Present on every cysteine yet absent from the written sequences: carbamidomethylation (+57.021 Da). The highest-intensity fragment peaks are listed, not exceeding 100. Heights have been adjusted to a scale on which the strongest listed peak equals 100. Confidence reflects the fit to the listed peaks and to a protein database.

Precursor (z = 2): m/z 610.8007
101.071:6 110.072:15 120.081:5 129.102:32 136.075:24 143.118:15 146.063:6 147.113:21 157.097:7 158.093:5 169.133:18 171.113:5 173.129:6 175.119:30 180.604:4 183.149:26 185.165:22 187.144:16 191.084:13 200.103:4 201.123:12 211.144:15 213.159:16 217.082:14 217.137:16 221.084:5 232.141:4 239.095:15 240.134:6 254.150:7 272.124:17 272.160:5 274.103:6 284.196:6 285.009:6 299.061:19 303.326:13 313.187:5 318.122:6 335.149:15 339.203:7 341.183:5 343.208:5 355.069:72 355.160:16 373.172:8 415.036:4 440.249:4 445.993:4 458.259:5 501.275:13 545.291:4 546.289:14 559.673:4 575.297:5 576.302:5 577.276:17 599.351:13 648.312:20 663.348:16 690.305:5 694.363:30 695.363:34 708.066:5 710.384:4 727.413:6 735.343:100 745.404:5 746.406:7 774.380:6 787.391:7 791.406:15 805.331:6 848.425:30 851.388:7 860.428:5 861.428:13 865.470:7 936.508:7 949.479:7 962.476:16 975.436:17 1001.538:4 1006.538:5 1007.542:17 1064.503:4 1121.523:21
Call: VGDTISAIECR, 99%
Molecular formula: C49H85N15O19S
Matched intensity: 32%
Bond coverage: 9 of 10
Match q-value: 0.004
Observed mass: 1219.587 Da
Peaks accounted for: 175.119 = y1; 335.149 = y2; 577.276 = y4; 648.312 = y5; 735.343 = y6; 848.425 = y7; 949.479 = y8; 1064.503 = y9; 1121.523 = y10; 157.097 = b2; 272.124 = b3; 373.172 = b4; 158.093 = y1-NH3; 318.122 = y2-NH3; 355.160 = b4-H2O; 129.102 = a2; 254.150 = int. ISA-H2O; 272.160 = int. ISA; 274.103 = int. GDT

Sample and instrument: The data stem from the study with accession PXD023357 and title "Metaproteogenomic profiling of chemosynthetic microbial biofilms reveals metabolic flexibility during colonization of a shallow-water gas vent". The peptides result from digestion with trypsin.